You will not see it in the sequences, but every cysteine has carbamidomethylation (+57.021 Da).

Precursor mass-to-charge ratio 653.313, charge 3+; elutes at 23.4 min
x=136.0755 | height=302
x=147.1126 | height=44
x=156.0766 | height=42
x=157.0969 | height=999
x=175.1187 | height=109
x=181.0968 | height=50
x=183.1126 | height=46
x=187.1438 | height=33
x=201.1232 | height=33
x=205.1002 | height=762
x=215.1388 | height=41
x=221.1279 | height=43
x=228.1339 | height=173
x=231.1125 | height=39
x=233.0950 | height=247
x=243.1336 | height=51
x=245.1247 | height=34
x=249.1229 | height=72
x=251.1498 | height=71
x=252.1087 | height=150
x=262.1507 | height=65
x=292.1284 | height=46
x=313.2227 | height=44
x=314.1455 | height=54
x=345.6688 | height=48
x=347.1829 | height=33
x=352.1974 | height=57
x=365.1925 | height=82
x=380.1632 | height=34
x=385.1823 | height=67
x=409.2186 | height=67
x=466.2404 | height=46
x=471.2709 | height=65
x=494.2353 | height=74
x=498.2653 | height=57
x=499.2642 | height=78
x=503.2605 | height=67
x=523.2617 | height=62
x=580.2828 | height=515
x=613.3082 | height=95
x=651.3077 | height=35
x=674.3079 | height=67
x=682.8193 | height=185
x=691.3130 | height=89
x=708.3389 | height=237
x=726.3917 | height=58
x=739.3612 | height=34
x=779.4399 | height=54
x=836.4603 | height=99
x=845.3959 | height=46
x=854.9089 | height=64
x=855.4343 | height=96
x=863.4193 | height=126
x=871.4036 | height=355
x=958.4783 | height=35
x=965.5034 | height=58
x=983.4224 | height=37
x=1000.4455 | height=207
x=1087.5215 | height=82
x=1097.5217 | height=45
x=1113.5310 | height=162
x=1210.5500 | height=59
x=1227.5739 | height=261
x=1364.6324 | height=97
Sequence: TMFTIHNLEYQGNFSR
Estimated probability: 0.99
Could also be: none
Mods: none
Molecular formula: C87H128N24O26S
Calculated mass: 1956.9152 Da
Bonds covered: 14 of 15
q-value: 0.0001
Protein match: Glycogen synthase (glgA, A3DEY7)
Residues: 168-183
Protein's organism: Acetivibrio thermocellus
Neutral mass: 1956.917 Da
Residues the ladder does not order: T1-M2
Explained peaks: a2 (205.1002) | y5 (580.2828) | y7 (871.4036) | Imm-Y (136.0755) | y10 (1227.5739) | b2 (233.0950) | y6 (708.3389) | y8 (1000.4455) | y11(2+) (682.8193) | int. NL (228.1339) | y9 (1113.5310) | int. HN (252.1087) | y14(2+) (863.4193) | y1 (175.1187) | y11 (1364.6324) | y6-17 (691.3130) | int. IHN (365.1925) | b9 (1087.5215) | int. FTIH (499.2642) | int. HNLE (494.2353) | int. FT (249.1229) | int. IH (251.1498) | y11-17(2+) (674.3079) | y3 (409.2186) | y2 (262.1507) | y14-17(2+) (854.9089) | y4 (523.2617) | y10-17 (1210.5500) | int. TIH (352.1974) | int. LE (243.1336) | y6-18(2+) (345.6688) | int. TIHN (466.2404) | b7 (845.3959) | int. YQ (292.1284) | int. FT-28 (221.1279) | int. TI (215.1388) | int. FT-18 (231.1125) | y8-17 (983.4224) | b8 (958.4783) | y2-17 (245.1247) | y12(2+) (739.3612) | b3 (380.1632) | int. TI-28 (187.1438)

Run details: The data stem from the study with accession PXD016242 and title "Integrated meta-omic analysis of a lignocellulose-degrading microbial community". Experimental condition: organism: SEM1b microbial consortium (Ruminiclostridium thermocellum, Coprothermobacter proteolyticus, Methanothermobacter thermautotrophicus and others); material: cells from culture; medium: spruce cellulose medium; time: 18 h. Protease: trypsin. These are HCD spectra acquired on Q Exactive.